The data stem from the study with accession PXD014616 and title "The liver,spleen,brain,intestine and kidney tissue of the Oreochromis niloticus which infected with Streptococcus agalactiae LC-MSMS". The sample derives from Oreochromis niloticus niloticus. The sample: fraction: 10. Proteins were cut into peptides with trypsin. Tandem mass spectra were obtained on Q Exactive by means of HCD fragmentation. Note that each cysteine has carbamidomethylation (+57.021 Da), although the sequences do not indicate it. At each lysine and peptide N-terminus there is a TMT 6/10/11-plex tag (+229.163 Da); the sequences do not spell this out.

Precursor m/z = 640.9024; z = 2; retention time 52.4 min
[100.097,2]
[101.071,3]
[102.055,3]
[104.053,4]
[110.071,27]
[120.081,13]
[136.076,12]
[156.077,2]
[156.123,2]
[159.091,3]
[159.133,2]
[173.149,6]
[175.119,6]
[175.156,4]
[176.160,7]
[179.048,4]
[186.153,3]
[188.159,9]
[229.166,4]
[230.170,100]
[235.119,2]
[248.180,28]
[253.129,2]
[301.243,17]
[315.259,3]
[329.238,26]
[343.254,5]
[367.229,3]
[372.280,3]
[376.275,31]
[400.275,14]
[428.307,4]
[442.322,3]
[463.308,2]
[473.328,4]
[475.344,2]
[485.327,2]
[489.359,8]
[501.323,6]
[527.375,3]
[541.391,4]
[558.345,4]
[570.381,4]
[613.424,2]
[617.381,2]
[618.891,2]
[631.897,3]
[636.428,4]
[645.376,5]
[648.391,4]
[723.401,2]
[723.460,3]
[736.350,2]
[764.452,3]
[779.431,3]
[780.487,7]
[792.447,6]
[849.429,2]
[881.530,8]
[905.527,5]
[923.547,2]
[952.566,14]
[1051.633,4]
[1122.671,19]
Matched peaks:
120.081  immonium F
230.170  whole tag
301.243  a1
329.238  b1
372.280  a2
376.275  y1
400.275  b2
473.328  a3
489.359  y2
501.323  b3
558.345  b4
617.381  a5
631.897  precursor-18^2
636.428  y3
645.376  b5
723.460  y4
764.452  a6
780.487  y5
792.447  b6
881.530  y6
905.527  b7
952.566  y7
Peptide: VATGSFLK (99%)
PTMs: only the fixed ones; Molecular formula: C54[13C]8H103N11[15N]2O15; Precursor mass error: -0.3 ppm; Share of listed intensity explained: 57%; Cleavages seen: 7 of 7; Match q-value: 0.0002; Neutral mass: 1279.790 Da